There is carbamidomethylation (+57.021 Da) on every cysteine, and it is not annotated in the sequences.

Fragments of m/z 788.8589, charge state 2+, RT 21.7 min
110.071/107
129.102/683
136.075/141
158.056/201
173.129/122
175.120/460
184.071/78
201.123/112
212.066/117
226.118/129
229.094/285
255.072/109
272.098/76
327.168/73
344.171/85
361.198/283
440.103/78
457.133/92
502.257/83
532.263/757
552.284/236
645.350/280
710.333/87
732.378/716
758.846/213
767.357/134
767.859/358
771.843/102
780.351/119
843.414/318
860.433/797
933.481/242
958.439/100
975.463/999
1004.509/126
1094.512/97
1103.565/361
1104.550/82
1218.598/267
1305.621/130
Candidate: [Carbamyl]-NNSDKDQSLGNWR
Certainty: 99%
Runners-up: -
PTMs: carbamylation on the N-terminus
Monoisotopic mass: 1575.7026 Da
Bond coverage: 11 of 12
Protein: Lamin-B2 (LMNB2, Q03252)
Residues: 490-502
Organism: Homo sapiens
Peak annotations:
158.056 → b1
173.129 → internal SL-CO
175.120 → y1
201.123 → internal SL
255.072 → b2-NH3
272.098 → b2
344.171 → y2-NH3
361.198 → y2
457.133 → b4-NH3
532.263 → y4
552.284 → y9++
645.350 → y5
710.333 → y12++
732.378 → y6
780.351 → prec-NH3++
843.414 → y7-NH3
860.433 → y7
958.439 → y8-NH3
975.463 → y8
1103.565 → y9
1218.598 → y10
1305.621 → y11

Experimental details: This sample is of Homo sapiens origin. Recorded for this sample: material: lung tissue; clinical group: adjacent non-tumor lung; method: label-free LC-MS/MS, Q Exactive, basic reversed-phase fractionation; fraction: bRPLC fraction 03. The sample was digested using trypsin. Tandem mass spectra were obtained by HCD.